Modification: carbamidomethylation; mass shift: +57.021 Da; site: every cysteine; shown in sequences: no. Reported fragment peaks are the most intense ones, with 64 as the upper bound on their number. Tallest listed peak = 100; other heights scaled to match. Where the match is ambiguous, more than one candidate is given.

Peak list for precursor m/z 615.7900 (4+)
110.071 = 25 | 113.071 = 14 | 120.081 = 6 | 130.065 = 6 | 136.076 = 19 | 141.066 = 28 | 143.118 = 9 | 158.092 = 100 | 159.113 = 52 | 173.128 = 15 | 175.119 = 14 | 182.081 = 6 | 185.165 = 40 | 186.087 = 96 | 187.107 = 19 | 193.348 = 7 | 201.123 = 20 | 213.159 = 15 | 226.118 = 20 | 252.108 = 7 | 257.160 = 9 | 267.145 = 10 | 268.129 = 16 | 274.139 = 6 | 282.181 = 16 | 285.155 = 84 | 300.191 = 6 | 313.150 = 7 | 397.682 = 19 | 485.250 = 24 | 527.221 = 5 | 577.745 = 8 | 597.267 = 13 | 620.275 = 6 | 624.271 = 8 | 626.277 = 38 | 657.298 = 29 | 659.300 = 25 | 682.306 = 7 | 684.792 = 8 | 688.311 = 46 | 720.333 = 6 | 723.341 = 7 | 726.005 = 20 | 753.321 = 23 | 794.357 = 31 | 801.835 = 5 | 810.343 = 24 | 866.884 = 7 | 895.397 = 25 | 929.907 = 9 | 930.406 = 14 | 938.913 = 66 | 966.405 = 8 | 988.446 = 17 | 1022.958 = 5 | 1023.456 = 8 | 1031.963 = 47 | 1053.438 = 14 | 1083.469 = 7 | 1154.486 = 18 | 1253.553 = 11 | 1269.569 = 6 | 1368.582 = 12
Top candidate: NAVISVSGINHDVTSGDHGDYFR (fairly high, 90%)
Theoretical neutral mass: 2459.1466 Da | Error: -6.4 ppm | Intensity explained: 86% | Source protein: Carboxypeptidase N catalytic chain (CPN1, P15169) | Neutral mass: 2459.131 Da | Stretches of unproven order: N1-A2, S5-V6, G16-D17, G19-D20, Y21-F22
Peak annotations: imm H 110.07; imm F 120.08; imm Y 136.08; a2 158.09; int SV-CO 159.11; int IS-CO 173.13; y1 175.12; int VI-CO 185.17; b2 186.09; int SV 187.11; int IS 201.12; int VI 213.16; int NH 252.11; a3 257.16; b3-H2O 267.15; b3-NH3 268.13; int SVS 274.14; int VIS-H2O 282.18; b3 285.16; int VIS 300.19; y6(2+) 397.68; y3 485.25; y9(2+) 527.22; y10(2+) 577.75; y16(3+) 597.27; y17(3+) 626.28; y5 657.30; y12(2+) 684.79; y19(3+) 688.31; y20(3+) 726.01; y13(2+) 753.32; y6 794.36; y14-NH3(2+) 801.84; y14(2+) 810.34; y15(2+) 866.88; y16(2+) 895.40; y17-H2O(2+) 929.91; y17-NH3(2+) 930.41; y17(2+) 938.91; y8 966.41; y19-H2O(2+) 1022.96; y19-NH3(2+) 1023.46; y19(2+) 1031.96; y9 1053.44; y10 1154.49; y11 1253.55; y12 1368.58

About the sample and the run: The sample was obtained from Homo sapiens. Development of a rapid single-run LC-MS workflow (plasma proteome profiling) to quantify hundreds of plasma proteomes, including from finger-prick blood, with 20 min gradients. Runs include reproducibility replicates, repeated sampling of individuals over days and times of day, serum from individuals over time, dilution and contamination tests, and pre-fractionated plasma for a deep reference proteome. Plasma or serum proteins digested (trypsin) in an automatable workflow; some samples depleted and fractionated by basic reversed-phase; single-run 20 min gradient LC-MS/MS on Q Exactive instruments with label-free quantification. Sample details: extract: depleted plasma, basic reversed-phase peptide fraction; fraction: 8. Fragment ions were generated by HCD.